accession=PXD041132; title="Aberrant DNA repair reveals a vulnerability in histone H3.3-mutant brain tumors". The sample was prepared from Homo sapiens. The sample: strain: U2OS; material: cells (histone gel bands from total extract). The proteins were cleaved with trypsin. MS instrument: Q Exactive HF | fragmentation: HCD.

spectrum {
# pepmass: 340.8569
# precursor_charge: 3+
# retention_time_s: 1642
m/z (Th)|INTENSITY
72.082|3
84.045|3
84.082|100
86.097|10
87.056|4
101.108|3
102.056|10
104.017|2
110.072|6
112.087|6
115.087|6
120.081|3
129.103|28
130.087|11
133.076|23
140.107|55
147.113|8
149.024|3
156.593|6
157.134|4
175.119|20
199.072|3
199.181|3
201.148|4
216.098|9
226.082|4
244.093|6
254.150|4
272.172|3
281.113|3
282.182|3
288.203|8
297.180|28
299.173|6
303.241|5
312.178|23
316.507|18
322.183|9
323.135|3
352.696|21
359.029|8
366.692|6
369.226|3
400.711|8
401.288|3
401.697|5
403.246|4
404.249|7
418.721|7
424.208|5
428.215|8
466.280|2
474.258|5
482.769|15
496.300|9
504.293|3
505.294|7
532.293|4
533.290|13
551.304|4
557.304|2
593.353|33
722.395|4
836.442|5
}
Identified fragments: {"y1": 175.119, "y2": 312.178, "y2^2": 156.593, "y3": 496.300, "y4": 593.353, "y4^2": 297.180, "y5": 722.395, "y6": 836.442, "y6^2": 418.721, "b2": 299.173, "b3": 428.215, "y5-H2O^2": 352.696, "a1": 157.134, "Imm-E-H2O": 84.045, "Imm-N": 87.056, "Imm-E": 102.056, "Imm-H": 110.072, "Imm-R-NH3": 112.087}
Putative peptide: K(+56.03)NEPK(+56.03)HR
Est. probability: 90%
Modifications: propionylation on K1 and propionylation on K5
Chemical formula: C44H73N15O13
Precursor error: -2.3 ppm
Share of listed intensity explained: 31%
Bonds covered: 6 of 6
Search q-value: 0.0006
Protein: Small ribosomal subunit protein eS24 (RPS24, P62847)
Protein positions: 84-90
Neutral mass: 1019.549 Da